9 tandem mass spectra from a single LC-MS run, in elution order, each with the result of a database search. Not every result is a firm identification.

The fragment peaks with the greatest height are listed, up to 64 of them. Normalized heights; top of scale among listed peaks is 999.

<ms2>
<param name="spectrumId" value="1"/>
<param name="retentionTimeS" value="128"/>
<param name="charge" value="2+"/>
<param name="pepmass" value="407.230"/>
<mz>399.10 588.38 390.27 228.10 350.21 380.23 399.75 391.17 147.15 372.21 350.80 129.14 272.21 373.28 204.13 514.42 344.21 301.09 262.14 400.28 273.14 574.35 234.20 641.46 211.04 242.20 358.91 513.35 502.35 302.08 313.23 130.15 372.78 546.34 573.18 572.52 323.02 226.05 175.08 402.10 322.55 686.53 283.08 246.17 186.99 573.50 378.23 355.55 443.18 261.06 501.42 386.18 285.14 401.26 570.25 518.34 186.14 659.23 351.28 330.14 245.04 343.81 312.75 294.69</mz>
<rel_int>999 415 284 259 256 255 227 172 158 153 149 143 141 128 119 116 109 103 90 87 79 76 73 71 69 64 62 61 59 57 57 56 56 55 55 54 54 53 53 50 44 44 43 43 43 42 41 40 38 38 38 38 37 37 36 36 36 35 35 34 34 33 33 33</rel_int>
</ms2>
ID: DGQLKPR (90%)
Share of listed intensity explained: 23%
Bond coverage: 4 of 6
Measured neutral mass: 812.445 Da
Matched peaks: p-NH3++ at 399.10, y2+ at 272.21, b3+ at 301.09, y5+ at 641.46, y4+ at 513.35, y1+ at 175.08, b3-H2O+ at 283.08

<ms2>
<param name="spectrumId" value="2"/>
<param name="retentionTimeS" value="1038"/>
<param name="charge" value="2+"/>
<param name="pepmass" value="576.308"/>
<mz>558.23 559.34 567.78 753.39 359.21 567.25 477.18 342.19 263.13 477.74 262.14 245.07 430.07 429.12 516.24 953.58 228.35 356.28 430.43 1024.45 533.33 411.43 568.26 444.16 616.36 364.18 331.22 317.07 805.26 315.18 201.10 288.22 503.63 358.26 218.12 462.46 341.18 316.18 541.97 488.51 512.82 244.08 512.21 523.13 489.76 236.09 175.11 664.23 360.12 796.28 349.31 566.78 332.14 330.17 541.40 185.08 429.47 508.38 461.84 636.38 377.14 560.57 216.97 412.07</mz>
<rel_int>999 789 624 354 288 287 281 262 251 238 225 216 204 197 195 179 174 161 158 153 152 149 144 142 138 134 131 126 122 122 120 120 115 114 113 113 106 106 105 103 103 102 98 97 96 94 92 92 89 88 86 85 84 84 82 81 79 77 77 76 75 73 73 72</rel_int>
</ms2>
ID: VVAEHQEAIR (95%)
Share of listed intensity explained: 24%
Bond coverage: 7 of 9
Measured neutral mass: 1150.601 Da
Matched peaks: p-H2O++ at 567.78, y6+ at 753.39, y3+ at 359.21, y3-NH3+ at 342.19, y8+ at 953.58, y5+ at 616.36, y2+ at 288.22, y3-H2O+ at 341.18, y1+ at 175.11, b6+ at 664.23, y3+ M+1 at 360.12, a5+ at 508.38, a6+ at 636.38, y6++ at 377.14

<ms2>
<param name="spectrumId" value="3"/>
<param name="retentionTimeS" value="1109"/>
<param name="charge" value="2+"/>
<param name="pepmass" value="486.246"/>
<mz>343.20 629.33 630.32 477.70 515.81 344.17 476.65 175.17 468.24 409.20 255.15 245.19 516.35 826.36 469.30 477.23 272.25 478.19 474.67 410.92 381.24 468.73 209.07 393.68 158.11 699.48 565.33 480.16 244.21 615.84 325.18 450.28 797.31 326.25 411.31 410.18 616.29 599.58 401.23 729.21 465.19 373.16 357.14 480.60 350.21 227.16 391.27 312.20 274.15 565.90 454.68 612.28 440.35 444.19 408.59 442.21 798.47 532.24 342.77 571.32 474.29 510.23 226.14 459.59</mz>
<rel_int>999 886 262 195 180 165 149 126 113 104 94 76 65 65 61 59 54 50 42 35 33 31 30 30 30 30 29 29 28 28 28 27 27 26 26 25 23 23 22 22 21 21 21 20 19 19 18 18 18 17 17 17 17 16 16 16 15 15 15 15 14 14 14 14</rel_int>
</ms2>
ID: RDELDPAR (75%); other (25%)
Measured neutral mass: 970.477 Da
Matched peaks: y3+ at 343.20, b5+ at 629.33, b5+ M+1 at 630.32, y1+ at 175.17, b2-NH3+ at 255.15, b2+ at 272.25, y1-NH3+ at 158.11, a2+ at 244.21, y3-H2O+ at 325.18, b3+ at 401.23, a3+ at 373.16

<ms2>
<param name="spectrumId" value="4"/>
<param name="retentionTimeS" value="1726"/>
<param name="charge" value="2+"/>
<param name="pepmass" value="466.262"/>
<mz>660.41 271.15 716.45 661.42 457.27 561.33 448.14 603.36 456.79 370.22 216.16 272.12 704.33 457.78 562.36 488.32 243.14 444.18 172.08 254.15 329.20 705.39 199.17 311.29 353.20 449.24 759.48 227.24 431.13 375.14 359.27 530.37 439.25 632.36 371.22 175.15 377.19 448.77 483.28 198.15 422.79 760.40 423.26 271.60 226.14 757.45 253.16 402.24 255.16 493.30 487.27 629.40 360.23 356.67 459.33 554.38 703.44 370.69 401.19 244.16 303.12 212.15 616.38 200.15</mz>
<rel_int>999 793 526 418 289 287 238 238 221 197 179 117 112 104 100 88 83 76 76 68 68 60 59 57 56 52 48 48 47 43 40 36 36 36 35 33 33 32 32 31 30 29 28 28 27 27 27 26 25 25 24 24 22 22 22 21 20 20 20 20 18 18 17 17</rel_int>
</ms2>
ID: SKLDEALR (90%)
Share of listed intensity explained: 26%
Bond coverage: 5 of 7
Measured neutral mass: 930.509 Da
Matched peaks: y6+ at 716.45, p-H2O++ at 457.27, y5+ at 603.36, b2+ at 216.16, y4+ at 488.32, b4+ at 444.18, b3+ at 329.20, b2-NH3+ at 199.17, b3-H2O+ at 311.29, y3+ at 359.27, y1+ at 175.15, b2-H2O+ at 198.15, b7+ at 757.45

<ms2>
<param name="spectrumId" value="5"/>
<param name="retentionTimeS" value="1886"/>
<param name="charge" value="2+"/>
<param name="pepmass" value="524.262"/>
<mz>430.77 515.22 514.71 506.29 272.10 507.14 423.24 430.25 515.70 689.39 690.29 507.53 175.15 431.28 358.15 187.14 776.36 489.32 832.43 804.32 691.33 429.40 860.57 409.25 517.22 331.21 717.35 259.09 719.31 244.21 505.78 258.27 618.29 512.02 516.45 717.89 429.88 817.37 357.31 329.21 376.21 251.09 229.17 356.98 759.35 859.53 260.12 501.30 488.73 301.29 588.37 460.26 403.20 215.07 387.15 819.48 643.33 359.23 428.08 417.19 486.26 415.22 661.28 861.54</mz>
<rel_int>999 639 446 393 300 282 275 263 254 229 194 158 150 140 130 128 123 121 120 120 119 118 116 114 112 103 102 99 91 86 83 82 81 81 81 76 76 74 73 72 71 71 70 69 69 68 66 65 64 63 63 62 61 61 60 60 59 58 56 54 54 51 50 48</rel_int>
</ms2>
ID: not identified
Measured neutral mass: 1046.509 Da

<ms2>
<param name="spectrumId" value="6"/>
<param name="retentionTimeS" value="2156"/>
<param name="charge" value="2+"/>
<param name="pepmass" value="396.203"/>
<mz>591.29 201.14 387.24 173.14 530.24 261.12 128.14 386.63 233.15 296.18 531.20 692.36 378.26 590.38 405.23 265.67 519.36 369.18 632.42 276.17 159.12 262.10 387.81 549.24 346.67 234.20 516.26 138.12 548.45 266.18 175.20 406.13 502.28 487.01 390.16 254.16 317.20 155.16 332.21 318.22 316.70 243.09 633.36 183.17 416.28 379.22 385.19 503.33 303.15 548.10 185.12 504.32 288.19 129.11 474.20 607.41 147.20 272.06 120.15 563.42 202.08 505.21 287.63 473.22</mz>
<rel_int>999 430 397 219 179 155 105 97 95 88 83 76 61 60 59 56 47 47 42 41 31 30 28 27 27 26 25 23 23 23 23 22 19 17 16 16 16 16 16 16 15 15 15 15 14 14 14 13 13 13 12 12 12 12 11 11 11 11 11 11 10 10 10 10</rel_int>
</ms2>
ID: FLGSPDR (65%); other (35%)
Measured neutral mass: 790.391 Da
Matched peaks: b2+ at 261.12, a2+ at 233.15, b4+ at 405.23, y3-H2O+ at 369.18, y5++ at 266.18, y1+ at 175.20, b4+ M+1 at 406.13

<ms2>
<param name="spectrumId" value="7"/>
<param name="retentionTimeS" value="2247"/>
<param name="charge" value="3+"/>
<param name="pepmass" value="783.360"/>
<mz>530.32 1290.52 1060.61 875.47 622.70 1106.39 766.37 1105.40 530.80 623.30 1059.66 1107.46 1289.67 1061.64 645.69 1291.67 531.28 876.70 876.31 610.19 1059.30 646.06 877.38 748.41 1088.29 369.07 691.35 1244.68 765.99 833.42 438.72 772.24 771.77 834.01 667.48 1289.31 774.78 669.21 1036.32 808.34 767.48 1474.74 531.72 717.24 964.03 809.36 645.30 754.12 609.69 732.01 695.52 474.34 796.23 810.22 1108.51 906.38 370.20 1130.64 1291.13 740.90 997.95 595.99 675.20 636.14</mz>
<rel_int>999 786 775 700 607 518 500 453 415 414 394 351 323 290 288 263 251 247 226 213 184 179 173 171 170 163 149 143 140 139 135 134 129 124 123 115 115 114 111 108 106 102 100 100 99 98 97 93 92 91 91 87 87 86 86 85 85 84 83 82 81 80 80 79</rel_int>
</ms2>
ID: not identified
Measured neutral mass: 2347.058 Da

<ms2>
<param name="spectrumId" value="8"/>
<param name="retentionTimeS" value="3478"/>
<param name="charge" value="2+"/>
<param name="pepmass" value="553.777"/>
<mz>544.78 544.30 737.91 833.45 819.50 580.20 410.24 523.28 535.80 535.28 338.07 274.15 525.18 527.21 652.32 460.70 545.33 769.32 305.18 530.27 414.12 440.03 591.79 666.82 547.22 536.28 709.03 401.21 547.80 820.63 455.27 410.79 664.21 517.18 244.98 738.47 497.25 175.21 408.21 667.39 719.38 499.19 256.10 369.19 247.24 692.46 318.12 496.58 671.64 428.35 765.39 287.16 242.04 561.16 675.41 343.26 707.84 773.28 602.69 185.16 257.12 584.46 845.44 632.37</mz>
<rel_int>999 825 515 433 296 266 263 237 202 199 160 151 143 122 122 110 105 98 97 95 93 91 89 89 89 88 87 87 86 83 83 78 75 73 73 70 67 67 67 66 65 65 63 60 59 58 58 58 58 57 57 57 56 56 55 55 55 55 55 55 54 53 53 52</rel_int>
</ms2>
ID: LC[Carbamidomethyl]TSDELLR (80%); other (20%)
Measured neutral mass: 1105.539 Da
Matched peaks: p-H2O++ at 544.78, y7+ at 833.45, b7+ at 819.50, b2+ at 274.15, y4+ at 530.27, y3+ at 401.21, b7+ M+1 at 820.63, y1+ at 175.21, b2-H2O+ at 256.10

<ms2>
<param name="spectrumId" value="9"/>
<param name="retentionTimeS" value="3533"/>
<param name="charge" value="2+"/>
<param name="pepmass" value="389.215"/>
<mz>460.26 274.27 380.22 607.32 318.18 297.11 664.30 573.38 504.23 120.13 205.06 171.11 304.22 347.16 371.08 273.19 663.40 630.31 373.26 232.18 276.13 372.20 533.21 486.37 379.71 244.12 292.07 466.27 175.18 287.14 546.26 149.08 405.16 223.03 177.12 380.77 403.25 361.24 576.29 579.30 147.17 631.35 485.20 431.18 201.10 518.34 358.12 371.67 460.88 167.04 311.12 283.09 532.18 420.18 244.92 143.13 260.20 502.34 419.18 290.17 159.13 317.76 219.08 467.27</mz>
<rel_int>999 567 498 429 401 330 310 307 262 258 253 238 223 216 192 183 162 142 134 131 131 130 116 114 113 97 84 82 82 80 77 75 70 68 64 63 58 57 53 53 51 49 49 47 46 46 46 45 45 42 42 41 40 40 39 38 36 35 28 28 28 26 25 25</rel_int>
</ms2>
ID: FGIIDGR (95%)
Share of listed intensity explained: 38%
Bond coverage: 6 of 6
Measured neutral mass: 776.415 Da
Matched peaks: y4+ at 460.26, p-H2O++ at 380.22, b3+ at 318.18, y5+ at 573.38, b2+ at 205.06, y3+ at 347.16, y6+ at 630.31, y2+ at 232.18, y1+ at 175.18, b5+ at 546.26, a2+ at 177.12, a4+ at 403.25, y6+ M+1 at 631.35, b4+ at 431.18, a5+ at 518.34, a3+ at 290.17

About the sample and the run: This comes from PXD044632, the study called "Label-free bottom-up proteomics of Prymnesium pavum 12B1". The sample originates from Prymnesium parvum. Digest: trypsin. The instrument was Orbitrap Fusion, and the fragmentation method was CID. Low-resolution MS/MS; allow 0.5 m/z on fragment masses.